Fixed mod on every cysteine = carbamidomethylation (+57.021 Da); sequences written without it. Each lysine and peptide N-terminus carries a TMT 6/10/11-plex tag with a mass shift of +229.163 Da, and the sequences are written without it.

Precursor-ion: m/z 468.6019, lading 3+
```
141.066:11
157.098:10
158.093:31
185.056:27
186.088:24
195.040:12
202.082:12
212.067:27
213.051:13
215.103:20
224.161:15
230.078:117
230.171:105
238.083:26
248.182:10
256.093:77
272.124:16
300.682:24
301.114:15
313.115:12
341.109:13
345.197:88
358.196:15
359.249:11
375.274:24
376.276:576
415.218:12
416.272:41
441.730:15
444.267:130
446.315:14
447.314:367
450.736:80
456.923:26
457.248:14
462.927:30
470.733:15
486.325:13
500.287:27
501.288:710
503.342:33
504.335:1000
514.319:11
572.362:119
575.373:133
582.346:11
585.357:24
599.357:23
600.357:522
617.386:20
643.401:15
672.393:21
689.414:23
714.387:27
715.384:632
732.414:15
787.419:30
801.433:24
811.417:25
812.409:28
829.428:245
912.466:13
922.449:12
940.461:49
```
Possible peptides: {"DVGVDNAGAK": "secure"}
Modifications: only the fixed ones; Precursor error: +1.2 ppm; Intensity explained: 88%; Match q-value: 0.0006; Protein: Maltose/maltodextrin-binding periplasmic protein (malE, P0AEX9); Location: 206-215; Taxon: Escherichia coli; Neutral mass: 1402.784 Da
Peak identities:
157.098 → internal VG
158.093 → internal NA-CO
186.088 → internal NA
202.082 → internal DN-CO
215.103 → internal VD
224.161 → y2++
230.078 → internal DN
230.171 → cleaved tag
272.124 → internal GVD
301.114 → internal DNA
345.197 → b1+
359.249 → y1-NH3+
376.276 → y1+
416.272 → a2+
444.267 → b2+
447.314 → y2+
462.927 → prec-NH3+++
486.325 → y3-H2O+
501.288 → b3+
504.335 → y3+
572.362 → a4+
575.373 → y4+
582.346 → b4-H2O+
600.357 → b4+
672.393 → y5-NH3+
689.414 → y5+
715.384 → b5+
787.419 → y6-NH3+
801.433 → a6+
811.417 → b6-H2O+
829.428 → b6+
940.461 → b8-NH3+

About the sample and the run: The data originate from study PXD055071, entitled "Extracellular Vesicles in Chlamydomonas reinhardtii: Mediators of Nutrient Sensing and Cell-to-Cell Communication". The sample analysed here came from Chlamydomonas reinhardtii. The sample: material: extracellular vesicles from culture medium. Protein digestion was performed with trypsin. Which instrument and fragmentation? Orbitrap Fusion and HCD.